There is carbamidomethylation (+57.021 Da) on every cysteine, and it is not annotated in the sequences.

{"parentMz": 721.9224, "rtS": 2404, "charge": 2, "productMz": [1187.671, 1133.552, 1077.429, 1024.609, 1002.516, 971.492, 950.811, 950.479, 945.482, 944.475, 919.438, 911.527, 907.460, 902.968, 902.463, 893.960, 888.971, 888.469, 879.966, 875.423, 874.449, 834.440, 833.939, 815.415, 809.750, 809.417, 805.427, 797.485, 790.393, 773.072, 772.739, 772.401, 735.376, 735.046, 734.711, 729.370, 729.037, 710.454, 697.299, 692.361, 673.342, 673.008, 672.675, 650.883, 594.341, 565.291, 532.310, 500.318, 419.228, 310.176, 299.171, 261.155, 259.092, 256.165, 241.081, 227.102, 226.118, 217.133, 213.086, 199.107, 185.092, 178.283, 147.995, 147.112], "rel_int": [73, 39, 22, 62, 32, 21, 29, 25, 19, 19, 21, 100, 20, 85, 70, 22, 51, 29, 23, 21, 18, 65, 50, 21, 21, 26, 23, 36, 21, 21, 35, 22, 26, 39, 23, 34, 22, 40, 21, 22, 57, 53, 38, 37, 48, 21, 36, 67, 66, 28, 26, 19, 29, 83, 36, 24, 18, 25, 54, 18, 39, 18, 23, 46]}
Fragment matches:
  147.112 y1
  256.165 b2
  419.228 b3
  500.318 y4
  532.310 b4
  594.341 y10^2+
  650.883 y11^2+
  710.454 y6
  797.485 y7
  911.527 y8
  1024.609 y9
  1187.671 y10
Suggested sequence: [Carbamyl]-VIYINSPLPQKK
Probability: 0.90
Could also be: none
Modified residues: carbamylation on the N-terminus; Formula: C67H111N17O18; Theoretical neutral mass: 1441.8293 Da; Matched intensity: 30%; Cleavages seen: 8 of 11; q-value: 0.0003; Taxon: Homo sapiens; Precursor neutral mass: 1441.830 Da; Stretches of unproven order: P7-L8, P9-K11

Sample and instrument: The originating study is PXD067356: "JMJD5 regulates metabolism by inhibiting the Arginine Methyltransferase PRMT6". The study's record names Homo sapiens and Mus musculus. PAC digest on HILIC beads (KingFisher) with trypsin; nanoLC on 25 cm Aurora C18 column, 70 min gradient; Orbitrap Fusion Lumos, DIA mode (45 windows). The sample: genotype: JMJD5 wild type. The digest was prepared with trypsin. Setup: Orbitrap Fusion Lumos, HCD.